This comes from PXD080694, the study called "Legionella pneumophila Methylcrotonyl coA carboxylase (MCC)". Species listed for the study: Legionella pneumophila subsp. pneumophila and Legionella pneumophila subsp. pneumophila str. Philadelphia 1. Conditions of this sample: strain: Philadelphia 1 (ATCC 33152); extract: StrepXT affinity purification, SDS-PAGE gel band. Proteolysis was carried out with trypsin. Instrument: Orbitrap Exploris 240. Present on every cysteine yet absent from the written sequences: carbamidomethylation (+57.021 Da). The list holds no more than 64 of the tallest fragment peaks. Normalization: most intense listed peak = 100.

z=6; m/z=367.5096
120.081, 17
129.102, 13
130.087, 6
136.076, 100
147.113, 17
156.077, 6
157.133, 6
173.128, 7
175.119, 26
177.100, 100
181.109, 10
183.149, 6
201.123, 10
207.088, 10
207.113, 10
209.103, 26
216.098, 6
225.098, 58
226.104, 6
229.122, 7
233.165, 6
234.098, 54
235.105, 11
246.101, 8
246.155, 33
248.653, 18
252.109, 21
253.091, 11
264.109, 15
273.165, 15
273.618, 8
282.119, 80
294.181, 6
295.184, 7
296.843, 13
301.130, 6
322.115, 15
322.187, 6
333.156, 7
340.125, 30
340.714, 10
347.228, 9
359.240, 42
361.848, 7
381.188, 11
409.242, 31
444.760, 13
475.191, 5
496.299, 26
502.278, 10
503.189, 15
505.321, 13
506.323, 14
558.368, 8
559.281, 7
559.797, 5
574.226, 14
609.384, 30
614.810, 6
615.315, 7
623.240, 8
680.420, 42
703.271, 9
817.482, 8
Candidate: HSGVSDHYAENDAHALHLAR
Confidence: 99%
Modified residues: none
Elemental formula: C93H138N32O31
Monoisotopic mass: 2199.0206 Da
Matched intensity: 62%
Cleavages seen: 12 of 19
Protein match: Propionyl CoA carboxylase beta subunit (lpg1827, Q5ZUH1)
Taxon: Legionella pneumophila
Residues whose order the peaks leave open: H1-S2, S5-N11
Peak assignments:
120.081, 17 n/a
129.102, 13 n/a
130.087, 6 n/a
136.076, 100 imm. Y
147.113, 17 n/a
156.077, 6 n/a
157.133, 6 n/a
173.128, 7 n/a
175.119, 26 y1
177.100, 100 n/a
181.109, 10 int. AH-CO
183.149, 6 n/a
201.123, 10 n/a
207.088, 10 b2-H2O
207.113, 10 n/a
209.103, 26 int. AH
216.098, 6 n/a
225.098, 58 b2
226.104, 6 n/a
229.122, 7 n/a
233.165, 6 n/a
234.098, 54 n/a
235.105, 11 n/a
246.101, 8 n/a
246.155, 33 y2
248.653, 18 y4(2+)
252.109, 21 n/a
253.091, 11 int. DH
264.109, 15 b3-H2O
273.165, 15 y7(3+)
273.618, 8 n/a
282.119, 80 b3
294.181, 6 n/a
295.184, 7 n/a
296.843, 13 y8(3+)
301.130, 6 int. HY
322.115, 15 int. SDH-H2O
322.187, 6 int. HAL
333.156, 7 n/a
340.125, 30 int. SDH
340.714, 10 y6(2+)
347.228, 9 n/a
359.240, 42 y3
361.848, 7 n/a
381.188, 11 b4
409.242, 31 y7(2+)
444.760, 13 y8(2+)
475.191, 5 n/a
496.299, 26 y4
502.278, 10 y9(2+)
503.189, 15 int. SDHY
505.321, 13 n/a
506.323, 14 n/a
558.368, 8 n/a
559.281, 7 n/a
559.797, 5 n/a
574.226, 14 n/a
609.384, 30 y5
614.810, 6 y11-H2O(2+)
615.315, 7 y11-H2O(2+) M+1
623.240, 8 n/a
680.420, 42 y6
703.271, 9 n/a
817.482, 8 y7